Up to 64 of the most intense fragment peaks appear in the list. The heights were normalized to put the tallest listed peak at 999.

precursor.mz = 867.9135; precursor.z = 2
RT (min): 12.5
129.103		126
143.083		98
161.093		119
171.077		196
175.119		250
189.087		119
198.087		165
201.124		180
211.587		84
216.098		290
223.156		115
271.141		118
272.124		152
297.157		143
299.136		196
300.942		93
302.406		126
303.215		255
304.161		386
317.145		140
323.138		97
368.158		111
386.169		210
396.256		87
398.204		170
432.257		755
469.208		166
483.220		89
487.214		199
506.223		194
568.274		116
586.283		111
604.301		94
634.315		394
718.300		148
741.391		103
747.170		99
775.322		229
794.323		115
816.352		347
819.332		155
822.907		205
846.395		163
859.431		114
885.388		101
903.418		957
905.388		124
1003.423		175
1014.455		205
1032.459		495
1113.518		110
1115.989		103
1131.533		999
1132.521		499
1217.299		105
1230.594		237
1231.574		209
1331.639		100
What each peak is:
ion	m/z
y1-H2O	129.103
a2	161.093
b2-H2O	171.077
b2	189.087
int. TN-H2O	198.087
int. TV	201.124
int. TN	216.098
b3-H2O	272.124
int. TNT-H2O	299.136
y2	303.215
int. TNT	317.145
b4-H2O	386.169
y3	432.257
b5-H2O	487.214
b6-H2O	586.283
y5	634.315
y7	846.395
y8	903.418
y9-H2O	1014.455
y9	1032.459
y10-H2O	1113.518
y10	1131.533
y11	1230.594
y12	1331.639
Interpretation: TSTNTVVEGPDSDERK
Match probability: 99%
Not ruled out: none
Modifications: none; Mass error: +3.3 ppm; Measured neutral mass: 1733.812 Da; Order taken from the database: T1-S2, T3-N4, P10-D11, S12-D13, R15-K16

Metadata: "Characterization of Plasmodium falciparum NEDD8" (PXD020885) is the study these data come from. Sample origin: Saccharomyces cerevisiae. Recorded for this sample: strain: BY4741; material: anti-HA immunoprecipitate of cell lysate; genotype: rub1 deletion expressing HA-tagged P. falciparum NEDD8; treatment: anti-HA immunoprecipitation; medium: YPD; extract: in-gel tryptic digest. The protease used was trypsin. Acquisition: HCD on Q Exactive HF.